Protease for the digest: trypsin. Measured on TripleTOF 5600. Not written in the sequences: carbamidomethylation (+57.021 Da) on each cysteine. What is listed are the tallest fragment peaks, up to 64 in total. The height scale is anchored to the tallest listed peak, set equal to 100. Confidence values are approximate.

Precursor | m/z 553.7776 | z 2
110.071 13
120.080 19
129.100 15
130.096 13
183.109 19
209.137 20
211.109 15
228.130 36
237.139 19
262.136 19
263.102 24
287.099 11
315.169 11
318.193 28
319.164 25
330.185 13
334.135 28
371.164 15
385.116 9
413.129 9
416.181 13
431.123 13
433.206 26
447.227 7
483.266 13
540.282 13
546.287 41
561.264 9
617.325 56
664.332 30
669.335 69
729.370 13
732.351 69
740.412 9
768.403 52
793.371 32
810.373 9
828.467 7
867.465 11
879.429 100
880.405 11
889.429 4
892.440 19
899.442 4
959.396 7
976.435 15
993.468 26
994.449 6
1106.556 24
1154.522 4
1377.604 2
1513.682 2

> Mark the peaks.
262.14 y2 +DK, 319.16 y3 +G, 433.21 y4 +N, 546.29 y5 +L, 617.33 y6 +A, 732.35 y7 +D, 879.43 y8 +F, 993.47 y9 +N, 228.13 b2 +LN, 561.26 b5 +FDA, 416.18 y4-NH3, 976.44 y9-NH3, 211.11 b2-NH3, 263.10 internal FD, 287.10 internal NGD, 447.23 internal FDAL, 120.08 imm. F

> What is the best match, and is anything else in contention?
#1 LNFDALNGDK [99%]
Probable co-eluting peptide: HVVFGEVVEGM(+15.99)DVVK (3+, m/z 553.95): 664.33 y6, 669.34 b6, 768.40 b7, 793.37 y7, 892.44 y8